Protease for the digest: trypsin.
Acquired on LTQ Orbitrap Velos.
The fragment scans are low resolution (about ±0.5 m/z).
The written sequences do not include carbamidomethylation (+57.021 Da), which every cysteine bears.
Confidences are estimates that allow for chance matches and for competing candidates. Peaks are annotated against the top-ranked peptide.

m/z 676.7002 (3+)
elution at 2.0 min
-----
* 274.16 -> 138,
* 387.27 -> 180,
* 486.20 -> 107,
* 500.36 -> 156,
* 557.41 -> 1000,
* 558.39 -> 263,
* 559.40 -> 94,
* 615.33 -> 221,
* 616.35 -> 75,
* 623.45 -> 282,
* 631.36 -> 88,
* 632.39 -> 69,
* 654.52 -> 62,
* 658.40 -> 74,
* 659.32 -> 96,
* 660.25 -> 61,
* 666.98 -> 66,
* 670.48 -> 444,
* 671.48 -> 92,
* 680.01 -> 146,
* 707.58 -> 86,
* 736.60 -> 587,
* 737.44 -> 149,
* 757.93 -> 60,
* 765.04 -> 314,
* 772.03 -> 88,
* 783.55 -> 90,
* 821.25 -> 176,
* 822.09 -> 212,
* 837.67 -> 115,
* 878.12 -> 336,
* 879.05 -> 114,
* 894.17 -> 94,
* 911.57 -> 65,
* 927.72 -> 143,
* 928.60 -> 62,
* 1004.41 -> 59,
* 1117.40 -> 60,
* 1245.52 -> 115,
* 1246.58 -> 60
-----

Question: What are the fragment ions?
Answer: 274.16 (y2+); 387.27 (y3+); 500.36 (y4+); 557.41 (y5+); 670.48 (y6+); 783.55 (y7+); 911.57 (y8+); 707.58 (y12++); 772.03 (y13++); 837.67 (y14++); 894.17 (y15++); 615.33 (b6+); 1117.40 (b10+); 1245.52 (b11+); 623.45 (b11++); 680.01 (b12++); 736.60 (b13++); 765.04 (b14++); 821.25 (b15++); 878.12 (b16++); 927.72 (b17++); 486.20 (b5+ or b9-H2O++); 558.39 (y5+ M+1); 616.35 (b6+ M+1); 671.48 (y6+ M+1); 1246.58 (b11+ M+1)

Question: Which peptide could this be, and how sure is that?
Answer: AAVLMEDQMQQLIGLLVR
Confidence: 99%

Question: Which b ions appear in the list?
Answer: b6, b10, b11, b12, b13, b14, b15, b16 and b17.

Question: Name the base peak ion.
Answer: Ion y5+ is the peak at m/z 557.41: the last 5 residues (GLLVR), charge 1+.

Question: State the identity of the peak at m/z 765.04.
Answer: m/z 765.04 represents b14++, namely the first 14 residues (AAVLMEDQMQQLIG), charge 2+.

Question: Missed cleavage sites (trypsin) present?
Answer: None present.